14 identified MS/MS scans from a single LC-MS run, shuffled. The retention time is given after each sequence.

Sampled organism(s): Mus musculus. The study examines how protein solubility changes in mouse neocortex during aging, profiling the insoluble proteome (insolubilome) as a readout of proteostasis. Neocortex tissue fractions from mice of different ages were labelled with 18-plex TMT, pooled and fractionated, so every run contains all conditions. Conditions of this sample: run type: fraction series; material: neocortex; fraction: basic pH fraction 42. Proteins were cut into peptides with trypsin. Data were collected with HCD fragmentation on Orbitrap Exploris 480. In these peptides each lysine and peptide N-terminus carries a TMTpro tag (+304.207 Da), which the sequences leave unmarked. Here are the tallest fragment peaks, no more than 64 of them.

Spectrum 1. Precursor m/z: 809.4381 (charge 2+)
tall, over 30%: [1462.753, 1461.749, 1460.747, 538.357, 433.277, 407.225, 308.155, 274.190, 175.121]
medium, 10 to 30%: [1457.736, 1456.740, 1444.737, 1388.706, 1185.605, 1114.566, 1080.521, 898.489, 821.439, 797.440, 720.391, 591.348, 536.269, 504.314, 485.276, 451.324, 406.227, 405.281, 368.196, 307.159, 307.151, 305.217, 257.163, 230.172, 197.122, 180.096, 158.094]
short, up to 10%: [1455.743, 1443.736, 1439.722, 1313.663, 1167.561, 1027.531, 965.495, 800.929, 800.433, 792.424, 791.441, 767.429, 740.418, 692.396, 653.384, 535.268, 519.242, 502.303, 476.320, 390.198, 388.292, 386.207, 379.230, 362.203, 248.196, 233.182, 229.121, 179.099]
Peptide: QASETGSDSK
Conf.: confident
Assignments:
451.324 → y1
538.357 → y2
653.384 → y3
740.418 → y4
797.440 → y5
898.489 → y6
1027.531 → y7
1114.566 → y8
1185.605 → y9
433.277 → b1
504.314 → b2
591.348 → b3
720.391 → b4
821.439 → b5
965.495 → b7
1080.521 → b8
1167.561 → b9
405.281 → a1
476.320 → a2
692.396 → a4
800.433 → p-H2O++
800.929 → p-NH3++
305.217 → intact tag
Eluted at 16.9 min

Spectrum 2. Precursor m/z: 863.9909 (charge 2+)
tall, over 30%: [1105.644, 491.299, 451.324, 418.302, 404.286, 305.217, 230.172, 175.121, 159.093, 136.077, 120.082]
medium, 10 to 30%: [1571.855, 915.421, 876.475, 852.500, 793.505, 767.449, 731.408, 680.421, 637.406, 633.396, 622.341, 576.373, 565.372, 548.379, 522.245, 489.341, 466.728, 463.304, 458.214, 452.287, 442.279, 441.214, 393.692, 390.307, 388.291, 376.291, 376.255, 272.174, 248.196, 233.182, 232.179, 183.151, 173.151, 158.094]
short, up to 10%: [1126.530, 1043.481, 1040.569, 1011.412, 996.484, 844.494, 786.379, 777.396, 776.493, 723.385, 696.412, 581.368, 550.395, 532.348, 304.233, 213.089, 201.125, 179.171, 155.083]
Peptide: WMPGVSQWK
Conf.: confident
Assignments:
451.324 → y1
637.406 → y2
852.500 → y4
1105.644 → y7
491.299 → b1
622.341 → b2
463.304 → a1
159.093 → Imm-W
305.217 → intact tag
Eluted at 91.1 min

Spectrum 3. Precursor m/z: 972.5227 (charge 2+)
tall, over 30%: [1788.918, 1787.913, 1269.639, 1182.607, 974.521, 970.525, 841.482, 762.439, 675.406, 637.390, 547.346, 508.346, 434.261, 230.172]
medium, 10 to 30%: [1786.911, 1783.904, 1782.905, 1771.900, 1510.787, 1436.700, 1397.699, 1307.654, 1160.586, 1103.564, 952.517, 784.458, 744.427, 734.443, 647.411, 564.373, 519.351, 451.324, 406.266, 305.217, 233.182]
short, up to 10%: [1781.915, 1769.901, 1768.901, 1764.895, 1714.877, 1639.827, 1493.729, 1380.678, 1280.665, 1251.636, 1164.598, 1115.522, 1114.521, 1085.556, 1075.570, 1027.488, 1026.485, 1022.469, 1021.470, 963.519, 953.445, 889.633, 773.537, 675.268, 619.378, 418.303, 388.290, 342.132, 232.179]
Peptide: ELQSPDEGFEGK
Conf.: confident
Assignments:
451.324 → y1
508.346 → y2
637.390 → y3
784.458 → y4
841.482 → y5
970.525 → y6
1085.556 → y7
1182.607 → y8
1269.639 → y9
1397.699 → y10
1510.787 → y11
434.261 → b1
547.346 → b2
675.406 → b3
762.439 → b4
974.521 → b6
1103.564 → b7
1160.586 → b8
1307.654 → b9
1436.700 → b10
1493.729 → b11
619.378 → y3-H2O
952.517 → y6-H2O
1164.598 → y8-H2O
1251.636 → y9-H2O
1380.678 → y10-NH3
744.427 → b4-H2O
406.266 → a1
519.351 → a2
647.411 → a3
734.443 → a4
1075.570 → a7
963.519 → p-H2O++
342.132 → int(PDE)
675.268 → int(PDEGFE)
305.217 → intact tag
Eluted at 80.0 min

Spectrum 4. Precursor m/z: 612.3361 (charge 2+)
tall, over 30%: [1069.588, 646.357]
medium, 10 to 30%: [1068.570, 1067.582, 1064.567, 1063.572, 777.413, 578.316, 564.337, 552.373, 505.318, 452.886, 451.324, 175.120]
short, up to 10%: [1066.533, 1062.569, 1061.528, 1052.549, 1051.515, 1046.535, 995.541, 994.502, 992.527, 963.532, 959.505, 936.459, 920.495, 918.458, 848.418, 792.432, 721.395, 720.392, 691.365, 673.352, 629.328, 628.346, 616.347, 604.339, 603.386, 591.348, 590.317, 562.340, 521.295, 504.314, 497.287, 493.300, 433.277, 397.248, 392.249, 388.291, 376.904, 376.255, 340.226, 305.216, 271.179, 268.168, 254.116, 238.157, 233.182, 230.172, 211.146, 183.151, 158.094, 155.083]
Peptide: ASDPSSSLR
Conf.: fairly confident
Assignments:
175.120 → y1
646.357 → y6
848.418 → y8
376.255 → b1
578.316 → b3
936.459 → b7
158.094 → y1-NH3
271.179 → y2-NH3
628.346 → y6-H2O
629.328 → y6-NH3
918.458 → b7-H2O
305.216 → intact tag
Eluted at 24.8 min

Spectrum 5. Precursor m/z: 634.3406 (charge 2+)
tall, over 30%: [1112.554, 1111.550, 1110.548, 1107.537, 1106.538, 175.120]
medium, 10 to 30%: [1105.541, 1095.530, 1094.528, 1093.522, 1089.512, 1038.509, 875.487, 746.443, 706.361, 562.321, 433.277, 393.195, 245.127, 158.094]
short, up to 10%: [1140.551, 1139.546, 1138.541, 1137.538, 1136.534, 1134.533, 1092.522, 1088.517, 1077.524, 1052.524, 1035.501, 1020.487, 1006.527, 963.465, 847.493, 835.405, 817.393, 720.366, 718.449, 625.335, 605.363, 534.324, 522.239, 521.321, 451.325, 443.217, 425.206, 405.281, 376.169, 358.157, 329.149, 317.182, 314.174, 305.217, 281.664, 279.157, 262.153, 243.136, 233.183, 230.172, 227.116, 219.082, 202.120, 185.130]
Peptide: QEALEMSR
Conf.: confident
Assignments:
175.120 → y1
262.153 → y2
393.195 → y3
522.239 → y4
706.361 → y6
835.405 → y7
433.277 → b1
562.321 → b2
746.443 → b4
875.487 → b5
1006.527 → b6
158.094 → y1-NH3
245.127 → y2-NH3
376.169 → y3-NH3
817.393 → y7-H2O
405.281 → a1
534.324 → a2
605.363 → a3
718.449 → a4
847.493 → a5
625.335 → p-H2O++
314.174 → int(EAL)
443.217 → int(EALE)
305.217 → intact tag
Eluted at 40.4 min

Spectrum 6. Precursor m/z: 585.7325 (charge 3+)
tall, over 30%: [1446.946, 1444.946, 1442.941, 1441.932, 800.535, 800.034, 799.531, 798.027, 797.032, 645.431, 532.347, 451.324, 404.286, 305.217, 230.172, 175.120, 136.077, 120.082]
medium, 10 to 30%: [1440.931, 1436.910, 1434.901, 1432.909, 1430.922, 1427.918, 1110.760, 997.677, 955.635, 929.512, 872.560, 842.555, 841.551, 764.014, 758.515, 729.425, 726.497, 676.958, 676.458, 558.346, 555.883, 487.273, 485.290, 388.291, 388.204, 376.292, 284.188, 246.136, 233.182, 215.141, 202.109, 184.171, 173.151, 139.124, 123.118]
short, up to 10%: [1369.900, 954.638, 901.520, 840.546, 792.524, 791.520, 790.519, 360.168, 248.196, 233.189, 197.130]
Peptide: VQIINKK
Conf.: confident
Assignments:
451.324 → y1
997.677 → y3
1110.760 → y4
555.883 → y4++
676.458 → y6++
404.286 → b1
532.347 → b2
645.431 → b3
758.515 → b4
872.560 → b5
376.292 → a1
305.217 → intact tag
676.958 → y6++ 13C
Eluted at 67.2 min

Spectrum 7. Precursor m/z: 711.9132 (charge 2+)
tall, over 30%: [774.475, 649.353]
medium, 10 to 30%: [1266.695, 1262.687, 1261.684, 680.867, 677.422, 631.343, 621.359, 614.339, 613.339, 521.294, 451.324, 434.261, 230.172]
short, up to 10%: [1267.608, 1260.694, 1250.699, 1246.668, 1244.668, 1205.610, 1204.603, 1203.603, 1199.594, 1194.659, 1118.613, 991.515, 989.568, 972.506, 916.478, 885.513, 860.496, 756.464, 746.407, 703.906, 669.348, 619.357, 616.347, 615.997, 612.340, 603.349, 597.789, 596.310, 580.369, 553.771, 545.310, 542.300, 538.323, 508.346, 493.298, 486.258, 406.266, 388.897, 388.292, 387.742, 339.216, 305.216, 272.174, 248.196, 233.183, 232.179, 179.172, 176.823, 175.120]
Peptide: ESQPPEK
Conf.: confident
Assignments:
451.324 → y1
580.369 → y2
677.422 → y3
774.475 → y4
387.742 → y4++
989.568 → y6
434.261 → b1
521.294 → b2
649.353 → b3
746.407 → b4
972.506 → b6
756.464 → y4-H2O
885.513 → y5-NH3
631.343 → b3-H2O
406.266 → a1
493.298 → a2
621.359 → a3
305.216 → intact tag
Eluted at 27.2 min

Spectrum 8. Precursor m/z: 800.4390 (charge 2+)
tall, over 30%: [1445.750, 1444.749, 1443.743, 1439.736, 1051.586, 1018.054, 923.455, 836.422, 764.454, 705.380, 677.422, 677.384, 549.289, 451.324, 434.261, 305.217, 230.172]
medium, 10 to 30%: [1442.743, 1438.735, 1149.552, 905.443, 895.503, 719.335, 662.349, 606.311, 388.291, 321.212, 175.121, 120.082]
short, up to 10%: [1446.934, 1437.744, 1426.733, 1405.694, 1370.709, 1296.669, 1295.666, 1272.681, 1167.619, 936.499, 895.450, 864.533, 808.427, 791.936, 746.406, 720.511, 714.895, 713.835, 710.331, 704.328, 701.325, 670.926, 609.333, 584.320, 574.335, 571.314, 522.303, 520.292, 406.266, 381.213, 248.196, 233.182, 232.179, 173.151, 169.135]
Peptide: EDGVMSPEK
Conf.: confident
Assignments:
451.324 → y1
677.422 → y3
764.454 → y4
895.503 → y5
1051.586 → y7
434.261 → b1
549.289 → b2
606.311 → b3
705.380 → b4
836.422 → b5
923.455 → b6
1149.552 → b8
905.443 → b6-H2O
406.266 → a1
677.384 → a4
808.427 → a5
305.217 → intact tag
Eluted at 55.6 min

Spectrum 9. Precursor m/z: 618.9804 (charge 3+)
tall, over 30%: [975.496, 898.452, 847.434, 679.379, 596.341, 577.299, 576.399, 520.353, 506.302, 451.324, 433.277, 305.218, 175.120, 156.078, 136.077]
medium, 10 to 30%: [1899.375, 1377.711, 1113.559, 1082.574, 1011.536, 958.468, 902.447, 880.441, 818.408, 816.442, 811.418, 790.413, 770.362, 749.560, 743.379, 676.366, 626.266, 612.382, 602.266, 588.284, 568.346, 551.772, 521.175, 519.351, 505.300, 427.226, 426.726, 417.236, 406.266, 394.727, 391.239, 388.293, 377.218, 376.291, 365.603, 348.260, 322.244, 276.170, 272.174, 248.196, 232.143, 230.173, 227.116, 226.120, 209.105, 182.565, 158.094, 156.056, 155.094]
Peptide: QYM[+15.9949]HQGNVAETTR
Conf.: confident
Assignments:
175.120 → y1
276.170 → y2
377.218 → y3
577.299 → y5
676.366 → y6
790.413 → y7
847.434 → y8
975.496 → y9
433.277 → b1
596.341 → b2
743.379 → b3
880.441 → b4
158.094 → y1-NH3
958.468 → y9-NH3
679.379 → b3-CH4SO
816.442 → b4-CH4SO
568.346 → a2
136.077 → Imm-Y
305.218 → intact tag
Eluted at 14.5 min

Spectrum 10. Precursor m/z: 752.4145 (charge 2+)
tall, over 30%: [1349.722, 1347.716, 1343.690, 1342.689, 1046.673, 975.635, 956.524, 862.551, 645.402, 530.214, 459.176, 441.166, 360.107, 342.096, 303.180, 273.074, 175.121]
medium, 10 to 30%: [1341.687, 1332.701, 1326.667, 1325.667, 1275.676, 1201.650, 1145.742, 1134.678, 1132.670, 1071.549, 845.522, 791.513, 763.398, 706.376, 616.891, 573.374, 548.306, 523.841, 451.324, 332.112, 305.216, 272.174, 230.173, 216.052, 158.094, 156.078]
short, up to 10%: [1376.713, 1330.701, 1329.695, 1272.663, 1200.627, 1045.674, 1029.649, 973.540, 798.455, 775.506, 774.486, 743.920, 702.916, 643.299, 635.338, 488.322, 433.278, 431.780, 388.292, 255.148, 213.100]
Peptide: QDSAGPILDGAR
Conf.: confident
Assignments:
175.121 → y1
303.180 → y3
798.455 → y8
956.524 → y10
1071.549 → y11
433.278 → b1
548.306 → b2
635.338 → b3
706.376 → b4
763.398 → b5
973.540 → b7
1201.650 → b9
158.094 → y1-NH3
305.216 → intact tag
Eluted at 53.4 min

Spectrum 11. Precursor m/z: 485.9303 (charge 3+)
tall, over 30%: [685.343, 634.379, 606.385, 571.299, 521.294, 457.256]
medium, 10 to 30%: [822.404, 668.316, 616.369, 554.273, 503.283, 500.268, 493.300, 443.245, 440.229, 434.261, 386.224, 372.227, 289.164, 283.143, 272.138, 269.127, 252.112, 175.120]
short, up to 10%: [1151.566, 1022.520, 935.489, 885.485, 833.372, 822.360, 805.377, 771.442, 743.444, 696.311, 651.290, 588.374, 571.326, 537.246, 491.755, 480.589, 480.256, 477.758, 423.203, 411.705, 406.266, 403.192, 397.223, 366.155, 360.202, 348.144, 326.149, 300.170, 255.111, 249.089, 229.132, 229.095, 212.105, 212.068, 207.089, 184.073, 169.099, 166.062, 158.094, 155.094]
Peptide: ESLHNNPANR
Conf.: confident
Assignments:
175.120 → y1
289.164 → y2
360.202 → y3
457.256 → y4
229.132 → y4++
571.299 → y5
685.343 → y6
822.404 → y7
411.705 → y7++
935.489 → y8
1022.520 → y9
434.261 → b1
521.294 → b2
634.379 → b3
771.442 → b4
386.224 → b4++
885.485 → b5
443.245 → b5++
500.268 → b6++
158.094 → y1-NH3
272.138 → y2-NH3
440.229 → y4-NH3
554.273 → y5-NH3
668.316 → y6-NH3
805.377 → y7-NH3
403.192 → y7-NH3++
503.283 → b2-H2O
616.369 → b3-H2O
491.755 → b6-NH3++
406.266 → a1
493.300 → a2
606.385 → a3
743.444 → a4
480.256 → p-NH3+++
169.099 → int(PA)
212.105 → int(NP)
229.095 → int(NN)
252.112 → int(HN)
283.143 → int(NPA)
326.149 → int(NNP)
366.155 → int(HNN)
480.589 → p-NH3+++ 13C
Eluted at 12.4 min

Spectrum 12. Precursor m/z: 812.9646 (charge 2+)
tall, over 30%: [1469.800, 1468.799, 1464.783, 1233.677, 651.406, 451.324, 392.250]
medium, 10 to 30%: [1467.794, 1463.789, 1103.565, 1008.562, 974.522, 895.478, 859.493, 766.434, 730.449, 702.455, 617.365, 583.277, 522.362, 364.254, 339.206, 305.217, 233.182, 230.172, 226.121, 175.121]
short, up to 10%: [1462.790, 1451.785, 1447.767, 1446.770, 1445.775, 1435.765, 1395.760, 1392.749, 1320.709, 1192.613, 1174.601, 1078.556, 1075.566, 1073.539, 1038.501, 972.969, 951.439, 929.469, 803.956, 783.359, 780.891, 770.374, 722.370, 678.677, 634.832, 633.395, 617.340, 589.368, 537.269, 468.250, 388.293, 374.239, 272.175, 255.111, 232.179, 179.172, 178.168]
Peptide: SPQLEDEAK
Conf.: confident
Assignments:
451.324 → y1
522.362 → y2
651.406 → y3
766.434 → y4
895.478 → y5
1008.562 → y6
1233.677 → y8
617.340 → y8++
392.250 → b1
617.365 → b3
730.449 → b4
859.493 → b5
974.522 → b6
1103.565 → b7
1174.601 → b8
633.395 → y3-H2O
364.254 → a1
589.368 → a3
702.455 → a4
1075.566 → a7
803.956 → p-H2O++
226.121 → int(PQ)
339.206 → int(PQL)
468.250 → int(PQLE)
583.277 → int(PQLED)
305.217 → intact tag
Eluted at 53.4 min

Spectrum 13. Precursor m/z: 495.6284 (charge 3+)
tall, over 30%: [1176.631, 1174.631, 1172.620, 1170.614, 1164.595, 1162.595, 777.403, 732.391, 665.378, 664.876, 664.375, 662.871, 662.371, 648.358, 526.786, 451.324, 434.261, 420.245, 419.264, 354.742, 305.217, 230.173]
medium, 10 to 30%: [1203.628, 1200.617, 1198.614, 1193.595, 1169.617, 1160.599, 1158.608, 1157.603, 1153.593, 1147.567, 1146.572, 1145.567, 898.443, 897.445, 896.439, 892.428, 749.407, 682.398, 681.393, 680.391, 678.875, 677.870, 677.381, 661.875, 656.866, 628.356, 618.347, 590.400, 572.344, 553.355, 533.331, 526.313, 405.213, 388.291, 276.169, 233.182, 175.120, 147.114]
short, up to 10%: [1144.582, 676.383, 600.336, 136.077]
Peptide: EVDETRK
Conf.: fairly confident
Assignments:
451.324 → y1
354.742 → y3++
419.264 → y4++
526.313 → y6++
434.261 → b1
533.331 → b2
648.358 → b3
777.403 → b4
590.400 → y2-NH3
749.407 → a4
305.217 → intact tag
Eluted at 19.8 min

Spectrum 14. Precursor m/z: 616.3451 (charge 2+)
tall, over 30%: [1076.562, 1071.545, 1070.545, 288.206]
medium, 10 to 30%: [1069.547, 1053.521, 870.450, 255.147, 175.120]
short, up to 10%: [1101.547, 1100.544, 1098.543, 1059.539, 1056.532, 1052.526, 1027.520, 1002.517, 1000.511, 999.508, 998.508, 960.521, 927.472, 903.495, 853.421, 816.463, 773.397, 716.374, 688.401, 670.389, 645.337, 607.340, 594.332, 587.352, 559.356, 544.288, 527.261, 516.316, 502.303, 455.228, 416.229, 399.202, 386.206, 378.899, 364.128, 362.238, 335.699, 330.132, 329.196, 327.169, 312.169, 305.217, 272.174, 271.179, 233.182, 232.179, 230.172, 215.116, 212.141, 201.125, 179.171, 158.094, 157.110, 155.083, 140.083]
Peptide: GPGATQSGPR
Conf.: confident
Assignments:
175.120 → y1
272.174 → y2
329.196 → y3
416.229 → y4
544.288 → y5
645.337 → y6
716.374 → y7
773.397 → y8
870.450 → y9
362.238 → b1
516.316 → b3
587.352 → b4
688.401 → b5
816.463 → b6
903.495 → b7
960.521 → b8
157.110 → y1-H2O
158.094 → y1-NH3
255.147 → y2-NH3
312.169 → y3-NH3
399.202 → y4-NH3
527.261 → y5-NH3
853.421 → y9-NH3
670.389 → b5-H2O
559.356 → a4
607.340 → p-H2O++
327.169 → int(PGAT)
455.228 → int(PGATQ)
305.217 → intact tag
Eluted at 12.6 min